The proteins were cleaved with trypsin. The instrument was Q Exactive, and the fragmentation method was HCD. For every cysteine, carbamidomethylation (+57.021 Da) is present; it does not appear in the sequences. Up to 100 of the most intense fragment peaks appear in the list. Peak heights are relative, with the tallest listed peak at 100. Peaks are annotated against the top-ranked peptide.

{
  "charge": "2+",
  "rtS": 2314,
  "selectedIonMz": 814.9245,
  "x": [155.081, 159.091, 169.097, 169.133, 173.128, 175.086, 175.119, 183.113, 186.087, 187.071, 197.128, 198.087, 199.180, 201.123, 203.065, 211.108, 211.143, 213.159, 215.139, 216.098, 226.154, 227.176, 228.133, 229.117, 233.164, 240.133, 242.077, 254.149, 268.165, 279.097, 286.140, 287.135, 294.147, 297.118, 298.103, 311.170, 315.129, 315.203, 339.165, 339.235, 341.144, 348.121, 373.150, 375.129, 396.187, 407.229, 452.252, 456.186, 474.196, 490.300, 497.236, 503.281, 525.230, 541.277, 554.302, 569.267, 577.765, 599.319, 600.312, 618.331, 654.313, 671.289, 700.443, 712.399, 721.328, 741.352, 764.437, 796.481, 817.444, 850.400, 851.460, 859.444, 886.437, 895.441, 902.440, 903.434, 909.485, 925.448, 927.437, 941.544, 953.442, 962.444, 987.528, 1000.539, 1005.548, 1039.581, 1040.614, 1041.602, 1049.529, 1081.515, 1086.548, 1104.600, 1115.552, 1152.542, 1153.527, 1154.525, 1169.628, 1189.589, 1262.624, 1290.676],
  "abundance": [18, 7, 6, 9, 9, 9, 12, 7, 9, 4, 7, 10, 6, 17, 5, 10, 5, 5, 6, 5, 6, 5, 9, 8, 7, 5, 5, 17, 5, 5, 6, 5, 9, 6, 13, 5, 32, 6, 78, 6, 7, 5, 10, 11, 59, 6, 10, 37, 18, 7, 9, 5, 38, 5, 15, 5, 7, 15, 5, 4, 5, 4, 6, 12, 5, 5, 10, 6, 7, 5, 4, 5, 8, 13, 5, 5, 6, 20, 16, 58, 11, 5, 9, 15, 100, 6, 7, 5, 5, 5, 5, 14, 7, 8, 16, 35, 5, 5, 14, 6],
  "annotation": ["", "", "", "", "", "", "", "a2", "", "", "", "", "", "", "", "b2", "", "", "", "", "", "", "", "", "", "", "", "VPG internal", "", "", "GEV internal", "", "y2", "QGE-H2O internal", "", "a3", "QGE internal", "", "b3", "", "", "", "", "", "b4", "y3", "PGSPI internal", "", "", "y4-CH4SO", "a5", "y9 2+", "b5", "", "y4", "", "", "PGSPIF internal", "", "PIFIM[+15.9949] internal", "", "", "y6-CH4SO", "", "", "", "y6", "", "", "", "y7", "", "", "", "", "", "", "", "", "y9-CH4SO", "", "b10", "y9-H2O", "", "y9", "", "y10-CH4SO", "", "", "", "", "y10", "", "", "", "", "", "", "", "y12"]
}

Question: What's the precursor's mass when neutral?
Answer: Multiplying (m/z − 1.00728) by 2 gives a neutral mass of 1627.834 Da.

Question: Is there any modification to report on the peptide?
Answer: Yes, modified as follows: cyclisation to pyroglutamate on the N-terminus and oxidation on M14.

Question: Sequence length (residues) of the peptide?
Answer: Length: 15 residues.

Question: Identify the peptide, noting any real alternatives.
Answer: [-17.0265]-QVQGEVPGSPIFIM[+15.9949]K, probability 0.99

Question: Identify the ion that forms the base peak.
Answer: Identity of m/z 1005.548: y9 - the last 9 residues (PGSPIFIMK), charge 1+.

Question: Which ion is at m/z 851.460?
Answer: The annotation at m/z 851.460 is y7, which stands for the last 7 residues (SPIFIMK), charge 1+.

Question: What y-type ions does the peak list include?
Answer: y2, y3, y4, y6, y7, y9, y10 and y12.